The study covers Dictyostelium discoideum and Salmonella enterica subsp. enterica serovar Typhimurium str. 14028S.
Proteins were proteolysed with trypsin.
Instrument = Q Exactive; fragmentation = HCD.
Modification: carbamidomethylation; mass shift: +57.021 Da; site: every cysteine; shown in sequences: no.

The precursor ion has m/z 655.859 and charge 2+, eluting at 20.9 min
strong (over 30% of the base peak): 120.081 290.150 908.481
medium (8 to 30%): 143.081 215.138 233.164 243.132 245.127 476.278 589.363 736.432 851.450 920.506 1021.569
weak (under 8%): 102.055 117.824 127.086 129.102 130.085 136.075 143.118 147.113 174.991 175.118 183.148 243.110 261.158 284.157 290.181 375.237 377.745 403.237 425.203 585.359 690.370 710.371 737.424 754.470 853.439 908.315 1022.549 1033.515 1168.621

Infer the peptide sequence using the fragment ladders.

The precursor sits at m/z 655.859 with charge 2+, so the neutral mass is 1309.703 Da.

Reading from the C-terminal end, the y series starts at water plus a proton (19.018):
y1 175.118: +156.100 = R
y? 476.278: +301.160 = an open gap
y? 589.363: +113.085 = L/I
y? 736.432: +147.069 = F
y? 851.450: +115.018 = D
y? 908.481: +57.031 = G
y? 1021.569: +113.088 = L/I
y? 1168.621: +147.052 = F
Interval from the last y ion to the full peptide (MH+): 142.09 = a mass that would fit A + A

We read the b series from the N-terminus, starting from a proton (1.007):
b2 143.081: +142.074 = a mass that would fit A + A
b3 290.150: +147.069 = F
b4 403.237: +113.087 = L/I

Result: [142.074 Da]FLGDFL[301.160 Da]R, incomplete where a mass is shown. Any L could be I.

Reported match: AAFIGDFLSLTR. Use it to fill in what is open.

The gap of 142.074 is AA, calculated 142.074.
The gap of 301.160 is SLT, calculated 301.164.
Its calculated mass is 1309.703 Da, and the precursor gives 1309.703.

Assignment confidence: confident, 99%
Fragment ions: y1+ at 175.118, y4+ at 476.278, y5+ at 589.363, y6+ at 736.432, y7+ at 851.450, y8+ at 908.481, y9+ at 1021.569, y10+ at 1168.621, b2+ at 143.081, b3+ at 290.150, b4+ at 403.237, a4+ at 375.237, internal-LT at 215.138, internal-FI-CO at 233.164, internal-FI at 261.158, immonium F at 120.081